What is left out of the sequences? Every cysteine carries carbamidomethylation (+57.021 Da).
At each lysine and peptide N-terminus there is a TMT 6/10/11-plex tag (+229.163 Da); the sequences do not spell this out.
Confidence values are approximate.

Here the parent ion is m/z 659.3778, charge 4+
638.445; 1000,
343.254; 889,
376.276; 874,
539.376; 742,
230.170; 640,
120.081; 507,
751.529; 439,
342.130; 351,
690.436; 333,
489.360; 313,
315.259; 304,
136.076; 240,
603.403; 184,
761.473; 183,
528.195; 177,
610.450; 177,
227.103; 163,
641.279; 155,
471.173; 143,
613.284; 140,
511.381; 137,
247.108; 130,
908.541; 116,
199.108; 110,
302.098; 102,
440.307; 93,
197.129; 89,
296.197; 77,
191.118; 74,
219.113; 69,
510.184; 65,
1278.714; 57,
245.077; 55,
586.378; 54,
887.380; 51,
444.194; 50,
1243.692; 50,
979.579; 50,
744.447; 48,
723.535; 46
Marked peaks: F immonium (120.081), Y immonium (136.076), internal-AF-CO (191.118), internal-PV (197.129), internal-PE-CO (199.108), internal-AF (219.113), internal-PE (227.103), tag ion (230.170), internal-ED (245.077), internal-PVV (296.197), internal-DEG (302.098), a1 (315.259), internal-PED (342.130), b1 (343.254), y1 (376.276), b2 (440.307), internal-PEDE (471.173), y2 (489.360), a3 (511.381), internal-PEDEG (528.195), b3 (539.376), y3-NH3 (586.378), y3 (603.403), a4 (610.450), b4 (638.445), internal-PEDEGI (641.279), y4 (690.436), a5 (723.535), y5-NH3 (744.447), b5 (751.529), y5 (761.473), y6 (908.541), y7 (979.579), y9 (1243.692), b10 (1278.714)
Match: IPVVLPEDEGIYTAFASNIK
Confidence: almost certain, 99%
Not ruled out: -
Chemical formula: C117[13C]8H198N24[15N]2O35 | Intensity explained: 95% | Bond coverage: 14 of 19 | Protein match: Titin (Ttn, A2ASS6) | Residues: 1353-1372 | Protein's organism: Mus musculus | Measured neutral mass: 2633.482 Da

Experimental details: Biological source: Mus musculus. The protein sample was treated with trypsin for digestion. What were the spectra measured on? Q Exactive HF.